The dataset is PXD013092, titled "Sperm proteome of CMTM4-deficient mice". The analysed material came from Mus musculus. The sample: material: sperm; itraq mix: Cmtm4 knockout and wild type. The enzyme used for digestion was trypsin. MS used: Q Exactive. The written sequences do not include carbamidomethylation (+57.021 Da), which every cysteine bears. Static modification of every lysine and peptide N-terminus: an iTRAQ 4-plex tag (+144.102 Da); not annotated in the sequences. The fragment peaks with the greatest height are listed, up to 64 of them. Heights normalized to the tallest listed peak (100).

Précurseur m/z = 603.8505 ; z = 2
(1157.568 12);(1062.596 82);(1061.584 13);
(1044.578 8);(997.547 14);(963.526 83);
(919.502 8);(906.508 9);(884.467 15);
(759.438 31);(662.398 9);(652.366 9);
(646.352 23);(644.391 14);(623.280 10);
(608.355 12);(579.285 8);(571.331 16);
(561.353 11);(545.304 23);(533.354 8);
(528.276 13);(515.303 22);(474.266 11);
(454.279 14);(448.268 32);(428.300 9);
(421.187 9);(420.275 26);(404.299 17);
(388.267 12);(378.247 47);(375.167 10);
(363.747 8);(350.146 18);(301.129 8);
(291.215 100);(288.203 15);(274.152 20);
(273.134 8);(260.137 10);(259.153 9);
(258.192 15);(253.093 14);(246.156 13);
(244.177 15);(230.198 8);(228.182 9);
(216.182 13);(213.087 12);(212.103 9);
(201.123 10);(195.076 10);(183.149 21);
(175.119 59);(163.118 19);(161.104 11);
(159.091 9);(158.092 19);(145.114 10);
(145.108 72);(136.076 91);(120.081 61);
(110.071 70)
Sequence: VGFITPVSSR [99%]
PTMs: only the fixed ones; Elemental formula: C52[13C]3H91N14[15N]O15; Monoisotopic mass: 1205.6890 Da; Mass error: -2.1 ppm; Intensity explained: 35%; Cleavages seen: 6 of 9; Organism: Mus musculus; Measured neutral mass: 1205.686 Da; Residues whose order the peaks leave open: P6-S9
Marked peaks:
120.081: imm. F
145.108: cleaved tag
158.092: y1-NH3
175.119: y1
216.182: a1
244.177: b1
420.275: a3
448.268: b3
528.276: y5-NH3
533.354: a4
545.304: y5
561.353: b4
644.391: b5-H2O
646.352: y6
662.398: b5
906.508: y8
963.526: y9